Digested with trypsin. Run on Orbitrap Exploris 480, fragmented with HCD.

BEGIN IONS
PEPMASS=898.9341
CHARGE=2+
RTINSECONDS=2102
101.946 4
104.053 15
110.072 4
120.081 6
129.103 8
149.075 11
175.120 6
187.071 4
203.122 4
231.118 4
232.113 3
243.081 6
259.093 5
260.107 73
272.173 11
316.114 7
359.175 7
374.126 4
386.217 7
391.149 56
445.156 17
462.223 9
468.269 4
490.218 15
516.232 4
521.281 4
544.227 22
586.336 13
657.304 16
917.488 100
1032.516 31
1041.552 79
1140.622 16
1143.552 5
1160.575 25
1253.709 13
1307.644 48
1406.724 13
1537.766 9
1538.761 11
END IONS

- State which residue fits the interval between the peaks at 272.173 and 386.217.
  A gap of 114.044 fits asparagine (N), residue mass 114.043.

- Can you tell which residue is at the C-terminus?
  Arginine, R.

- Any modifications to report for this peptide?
  No, there is none to report.

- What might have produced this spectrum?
  1. MQMVFQDPYASLNPR, secure, 99%

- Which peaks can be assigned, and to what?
  * 917.488 = y8+
* 260.107 = b2+
* 391.149 = b3+
* 1307.644 = y11+
* 1032.516 = y9+
* 1160.575 = y10+
* 490.218 = b4+
* 104.053 = immonium M
* 1406.724 = y12+
* 586.336 = y5+
* 272.173 = y2+
* 1538.761 = y13+ isotope
* 1537.766 = y13+
* 462.223 = a4+
* 386.217 = y3+
* 359.175 = int. QMV
* 120.081 = immonium F
* 243.081 = b2-NH3+
* 175.120 = y1+
* 1143.552 = y10-NH3+
* 203.122 = int. MV-CO
* 231.118 = int. MV
* 374.126 = b3-NH3+
* 232.113 = a2+
Likely co-fragmented peptide: DAEEVLVPYLAEHGVR, 2+, precursor 898.96. Ions: b2+ 187.071, b3+ 316.114, b4+ 445.156, y4+ 468.269, b5+ 544.227, y9+ 1041.552, y10+ 1140.622, y11+ 1253.709